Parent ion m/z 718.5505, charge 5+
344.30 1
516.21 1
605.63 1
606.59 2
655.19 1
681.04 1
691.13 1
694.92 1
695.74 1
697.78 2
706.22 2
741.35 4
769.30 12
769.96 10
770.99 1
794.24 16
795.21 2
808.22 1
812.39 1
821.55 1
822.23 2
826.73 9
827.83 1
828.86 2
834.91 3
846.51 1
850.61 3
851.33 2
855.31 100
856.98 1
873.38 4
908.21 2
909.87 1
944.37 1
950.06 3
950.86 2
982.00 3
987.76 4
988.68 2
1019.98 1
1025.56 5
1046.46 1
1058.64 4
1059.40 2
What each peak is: 769.30 is y18+++; 834.91 is y13++; 850.61 is y20+++; 950.06 is y23+++; 982.00 is y15++; 987.76 is y24+++
First choice: TADEVLLANLKDVDEFFENEKSFLMEYHNK (90%)
Error: +0.9 ppm | Intensity explained: 13% | Bonds covered: 6 of 29 | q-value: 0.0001 | Protein match: Sorting nexin (CGI_10006896, K1PEW1) | Protein positions: 195-224 | Species: Magallana gigas | Precursor neutral mass: 3587.716 Da

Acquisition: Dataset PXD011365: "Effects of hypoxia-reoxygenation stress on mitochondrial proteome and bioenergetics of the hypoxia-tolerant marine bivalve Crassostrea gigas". Organism(s): Magallana gigas. Conditions of this sample: material: gill mitochondria; extract: phosphoprotein-enriched mitochondrial proteins. Protease: trypsin. The fragment scans are low resolution (about ±0.5 m/z).